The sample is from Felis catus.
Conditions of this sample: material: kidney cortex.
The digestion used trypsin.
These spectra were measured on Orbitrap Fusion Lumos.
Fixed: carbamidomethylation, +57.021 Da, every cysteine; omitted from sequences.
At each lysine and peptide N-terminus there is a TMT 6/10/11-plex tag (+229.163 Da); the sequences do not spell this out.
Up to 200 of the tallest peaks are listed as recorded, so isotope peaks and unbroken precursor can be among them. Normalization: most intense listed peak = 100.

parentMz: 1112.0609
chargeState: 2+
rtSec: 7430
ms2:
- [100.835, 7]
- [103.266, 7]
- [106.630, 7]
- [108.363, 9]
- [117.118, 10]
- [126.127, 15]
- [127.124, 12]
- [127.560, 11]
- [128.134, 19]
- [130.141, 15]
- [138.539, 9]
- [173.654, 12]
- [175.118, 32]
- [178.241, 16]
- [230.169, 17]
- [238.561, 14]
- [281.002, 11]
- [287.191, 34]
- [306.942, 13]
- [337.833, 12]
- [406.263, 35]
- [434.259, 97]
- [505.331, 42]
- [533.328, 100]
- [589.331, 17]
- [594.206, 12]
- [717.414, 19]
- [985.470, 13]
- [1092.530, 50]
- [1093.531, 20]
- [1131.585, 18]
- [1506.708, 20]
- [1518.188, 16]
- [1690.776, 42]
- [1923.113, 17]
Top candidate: GFVPSPTSEPGGYESLVDR [0.90]
Formula: C96[13C]4H152N23[15N]O33; Matched intensity: 75%; Bonds covered: 7 of 18; Species: Felis catus
Peak annotations:
y1	175.12
y5	589.33
y10	1092.53
y14	1506.71
y16	1690.78
b1	287.19
b2	434.26
b3	533.33
b5	717.41
b9	1131.59
a2	406.26
a3	505.33
tag ion	230.17
tag reporter	126.13
tag reporter	127.12
tag reporter	128.13
tag reporter	130.14
y10 13C	1093.53